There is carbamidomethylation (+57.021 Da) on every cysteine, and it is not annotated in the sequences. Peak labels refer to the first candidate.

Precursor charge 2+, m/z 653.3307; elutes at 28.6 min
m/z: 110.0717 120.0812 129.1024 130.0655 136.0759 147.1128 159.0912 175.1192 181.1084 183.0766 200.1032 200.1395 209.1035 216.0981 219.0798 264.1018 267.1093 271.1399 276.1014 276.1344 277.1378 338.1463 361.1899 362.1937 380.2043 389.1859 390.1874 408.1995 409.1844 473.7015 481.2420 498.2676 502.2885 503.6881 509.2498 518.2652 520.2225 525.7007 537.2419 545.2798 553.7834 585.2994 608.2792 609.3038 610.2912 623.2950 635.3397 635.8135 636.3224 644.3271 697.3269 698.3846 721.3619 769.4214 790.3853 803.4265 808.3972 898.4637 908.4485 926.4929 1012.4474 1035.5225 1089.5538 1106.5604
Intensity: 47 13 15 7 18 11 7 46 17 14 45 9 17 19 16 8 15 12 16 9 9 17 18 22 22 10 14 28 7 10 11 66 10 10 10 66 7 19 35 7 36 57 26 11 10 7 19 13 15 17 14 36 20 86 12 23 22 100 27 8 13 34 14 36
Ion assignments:
898.46 → y8
769.42 → y7
518.27 → y9^2
498.27 → y4
585.30 → y5
110.07 → imm H
175.12 → y1
200.10 → b2
553.78 → y10^2
698.38 → y6
1106.56 → y10
537.24 → b5
1035.52 → y9
408.20 → b4
608.28 → b6
380.20 → a4
808.40 → b8
721.36 → b7
209.10 → AH internal
644.33 → precursor-H2O^2
181.11 → AH-CO internal
338.15 → AHE internal
267.11 → HE internal
390.19 → b4-H2O
183.08 → b2-NH3
271.14 → b3
790.39 → b8-H2O
481.24 → y4-NH3
609.30 → y11-NH3^2
509.25 → a5
409.18 → AHEA internal
Peptide call: AQAHEALSPPER
Estimated confidence: 0.99
Modified residues: none | Error: -0.4 ppm | Bond coverage: 8 of 11 | From protein: TRPM8 channel-associated factor 2 (TCAF2, A6NFQ2) | Protein positions: 796-807 | Protein's organism: Homo sapiens | Precursor neutral mass: 1304.647 Da | Order taken from the database: A1-Q2, P9-E11

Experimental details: The sample was sourced from Homo sapiens. Conditions of this sample: material: saliva; clinical group: healthy; fraction: 4. Proteolysis: trypsin. These are HCD spectra.